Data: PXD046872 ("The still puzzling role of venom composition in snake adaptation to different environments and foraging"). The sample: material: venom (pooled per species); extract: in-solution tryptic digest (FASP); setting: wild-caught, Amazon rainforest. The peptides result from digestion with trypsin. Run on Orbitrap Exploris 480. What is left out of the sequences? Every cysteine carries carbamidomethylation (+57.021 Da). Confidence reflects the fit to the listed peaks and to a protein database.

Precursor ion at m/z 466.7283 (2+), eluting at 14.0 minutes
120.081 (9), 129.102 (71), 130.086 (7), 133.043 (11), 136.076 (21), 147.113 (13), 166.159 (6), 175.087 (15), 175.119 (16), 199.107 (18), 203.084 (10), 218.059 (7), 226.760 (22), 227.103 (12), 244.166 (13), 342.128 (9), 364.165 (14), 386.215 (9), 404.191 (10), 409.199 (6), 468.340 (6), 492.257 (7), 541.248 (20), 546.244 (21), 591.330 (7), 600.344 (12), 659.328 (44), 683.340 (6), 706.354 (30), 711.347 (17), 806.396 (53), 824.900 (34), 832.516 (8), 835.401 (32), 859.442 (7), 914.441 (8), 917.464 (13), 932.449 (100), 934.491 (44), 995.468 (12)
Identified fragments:
932.449,p
129.102,y1-H2O
835.401,y7
706.354,y6
199.107,a2
364.165,y3
147.113,y1
227.103,b2
133.043,imm(C(cam))
342.128,b3
492.257,y4
130.086,y1-NH3
591.330,y5
409.199,y7-H2O^2
First choice: PEDVKCGK - 99%
Mods: only the fixed ones
Molecular formula: C38H65N11O14S
Bond coverage: 6 of 7
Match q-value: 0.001
Source protein: Snake venom metalloproteinase (A0A1L8D646)
Observed mass: 931.442 Da